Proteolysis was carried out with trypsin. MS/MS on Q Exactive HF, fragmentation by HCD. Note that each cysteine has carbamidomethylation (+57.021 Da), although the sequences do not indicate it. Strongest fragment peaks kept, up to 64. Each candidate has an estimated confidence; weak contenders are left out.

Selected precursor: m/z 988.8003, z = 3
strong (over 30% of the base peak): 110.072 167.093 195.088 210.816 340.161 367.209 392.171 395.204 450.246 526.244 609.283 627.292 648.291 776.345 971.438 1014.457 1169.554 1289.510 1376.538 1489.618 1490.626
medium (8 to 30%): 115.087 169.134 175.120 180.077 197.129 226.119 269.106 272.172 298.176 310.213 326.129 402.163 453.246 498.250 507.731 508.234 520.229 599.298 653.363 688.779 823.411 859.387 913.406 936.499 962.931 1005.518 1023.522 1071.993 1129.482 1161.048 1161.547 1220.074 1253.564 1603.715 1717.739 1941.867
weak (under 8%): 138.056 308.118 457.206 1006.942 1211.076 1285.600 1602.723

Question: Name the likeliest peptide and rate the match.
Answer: SLGHMTPVLSPQNLLSCDTHQQQGCR
Probability: 0.99
Alternatives: n/a

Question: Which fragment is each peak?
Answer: 110.072 immonium H | 167.093 internal-GH-28 | 169.134 internal-PV-28 | 175.120 y(1) | 195.088 internal-GH | 197.129 internal-PV | 226.119 internal-PQ | 269.106 internal-HM | 298.176 internal-TPV | 310.213 internal-PVL | 326.129 internal-GHM | 340.161 internal-PQN | 367.209 a(4) | 392.171 y(3) | 395.204 b(4) | 453.246 internal-PQNL | 457.206 y(7)^2 | 498.250 a(5) | 507.731 y(8)^2 | 508.234 b(5)-18 | 520.229 y(4) | 526.244 b(5) | 599.298 a(6) | 609.283 b(6)-18 | 627.292 b(6) | 648.291 y(5) | 653.363 internal-PQNLLS | 688.779 y(11)^2 | 776.345 y(6) | 823.411 b(8) | 913.406 y(7) | 936.499 b(9) | 962.931 y(16)-17^2 | 971.438 y(16)^2 | 1005.518 b(10)-18 | 1014.457 y(8) | 1023.522 b(10) | 1129.482 y(9) | 1161.048 y(20)-17^2 | 1161.547 y(20)-17^2 M+1 | 1169.554 y(20)^2 | 1211.076 y(21)-18^2 | 1220.074 y(21)^2 | 1285.600 y(22)^2 | 1289.510 y(10) | 1376.538 y(11) | 1489.618 y(12) | 1490.626 y(12) M+1 | 1602.723 y(13) | 1603.715 y(13) M+1 | 1941.867 y(16)

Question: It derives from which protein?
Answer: Tubulointerstitial nephritis antigen-like (TINAGL1, Q9GZM7), residues 246 to 271.

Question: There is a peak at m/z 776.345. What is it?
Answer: m/z 776.345, ion y(6), the last 6 residues (QQQGCR), charge 1+.